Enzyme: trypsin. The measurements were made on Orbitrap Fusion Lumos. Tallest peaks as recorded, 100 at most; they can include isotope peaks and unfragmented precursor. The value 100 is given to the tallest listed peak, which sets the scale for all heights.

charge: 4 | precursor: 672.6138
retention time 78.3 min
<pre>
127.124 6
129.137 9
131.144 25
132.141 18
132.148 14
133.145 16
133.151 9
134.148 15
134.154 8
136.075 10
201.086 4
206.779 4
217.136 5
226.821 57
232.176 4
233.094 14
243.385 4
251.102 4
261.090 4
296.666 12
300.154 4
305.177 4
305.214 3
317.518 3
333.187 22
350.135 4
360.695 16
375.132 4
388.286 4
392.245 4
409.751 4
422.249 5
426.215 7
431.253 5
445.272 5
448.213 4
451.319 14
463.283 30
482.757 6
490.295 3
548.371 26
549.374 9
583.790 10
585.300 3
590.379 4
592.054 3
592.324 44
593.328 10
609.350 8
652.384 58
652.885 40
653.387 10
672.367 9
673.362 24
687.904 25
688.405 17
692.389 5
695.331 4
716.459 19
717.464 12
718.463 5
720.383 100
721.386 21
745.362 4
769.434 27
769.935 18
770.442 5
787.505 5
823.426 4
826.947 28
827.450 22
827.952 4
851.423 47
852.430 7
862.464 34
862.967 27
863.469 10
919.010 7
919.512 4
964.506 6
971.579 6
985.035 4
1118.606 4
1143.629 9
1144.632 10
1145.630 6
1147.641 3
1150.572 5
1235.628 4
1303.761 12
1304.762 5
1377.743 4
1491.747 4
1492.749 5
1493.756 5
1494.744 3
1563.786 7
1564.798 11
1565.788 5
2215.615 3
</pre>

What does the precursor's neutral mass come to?
2686.426 Da; that is (m/z − 1.00728) times 4.

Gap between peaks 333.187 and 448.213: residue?
Delta = 115.026; match: aspartate (D) (residue mass 115.027).

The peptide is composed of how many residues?
It has 19 residues.

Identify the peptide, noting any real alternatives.
(tmtpro)-SAEQMLADYAPLNK(tmtpro)VDSAR, 0.99

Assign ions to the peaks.
127.124 tag reporter, 129.137 tag reporter, 131.144 tag reporter, 132.141 tag reporter, 132.148 tag reporter, 133.145 tag reporter, 133.151 tag reporter, 134.148 tag reporter, 134.154 tag reporter, 136.075 imm Y, 201.086 int(AE), 300.154 int(LAD), 305.214 whole tag, 333.187 y3, 350.135 int(ADY), 392.245 b1, 445.272 b2-18, 448.213 y4, 463.283 b2, 490.295 y6^2, 592.324 b3, 593.328 b3 13C, 652.384 y9^2, 652.885 y9^2 13C, 653.387 y9^2 13C2, 687.904 y10^2, 688.405 y10^2 13C, 692.389 a4, 720.383 b4, 721.386 b4 13C, 769.434 y11^2, 769.935 y11^2 13C, 770.442 y11^2 13C2, 823.426 a5, 826.947 y12^2, 827.450 y12^2 13C, 827.952 y12^2 13C2, 851.423 b5, 852.430 b5 13C, 862.464 y13^2, 862.967 y13^2 13C, 863.469 y13^2 13C2, 919.010 y14^2, 919.512 y14^2 13C, 964.506 b6, 971.579 int(PLNK(tmtpro)VD), 1150.572 b8, 1303.761 y9, 1304.762 y9 13C